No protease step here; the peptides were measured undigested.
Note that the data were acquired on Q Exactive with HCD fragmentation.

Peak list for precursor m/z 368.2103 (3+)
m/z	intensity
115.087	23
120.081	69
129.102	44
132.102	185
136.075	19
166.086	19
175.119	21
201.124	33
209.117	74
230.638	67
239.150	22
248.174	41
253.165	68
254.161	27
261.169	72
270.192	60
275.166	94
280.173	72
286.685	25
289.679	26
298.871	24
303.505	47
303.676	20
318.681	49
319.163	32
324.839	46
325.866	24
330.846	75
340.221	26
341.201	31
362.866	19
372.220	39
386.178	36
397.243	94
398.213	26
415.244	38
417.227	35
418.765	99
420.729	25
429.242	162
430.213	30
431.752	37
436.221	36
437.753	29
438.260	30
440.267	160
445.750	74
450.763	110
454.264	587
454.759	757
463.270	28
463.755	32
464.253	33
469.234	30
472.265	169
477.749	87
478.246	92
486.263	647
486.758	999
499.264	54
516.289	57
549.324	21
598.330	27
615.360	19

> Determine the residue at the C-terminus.
Leucine or isoleucine, i.e. L/I.

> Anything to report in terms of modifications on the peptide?
Yes, this peptide carries oxidation on M3.

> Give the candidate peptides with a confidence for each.
LRM(+15.99)AVRNNL
Match confidence: secure
Could also be: nothing close

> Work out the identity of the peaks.
  132.10 y(1)
  209.12 b(3)^2+
  253.17 b(2)-17
  270.19 b(2)
  372.22 b(6)^2+
  417.23 b(3)
  420.73 b(7)-17^2+
  429.24 b(7)^2+
  477.75 b(8)-17^2+
  478.25 b(8)-17^2+ 13C
  486.26 b(8)^2+
  486.76 y(8)-17^2+
  499.26 y(4)-17
  516.29 y(4)
  598.33 y(5)-17
  615.36 y(5)

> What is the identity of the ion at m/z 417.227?
It is b(3) at m/z 417.227: the first 3 residues (LRM), charge 1+.

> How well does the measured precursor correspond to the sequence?
We calculate m/z 368.2098, so the error is +1.2 ppm.

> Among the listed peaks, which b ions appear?
b2, b3, b6, b7 and b8.

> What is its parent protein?
Clathrin heavy chain 1 (CLTC, Q00610), residues 349 to 357.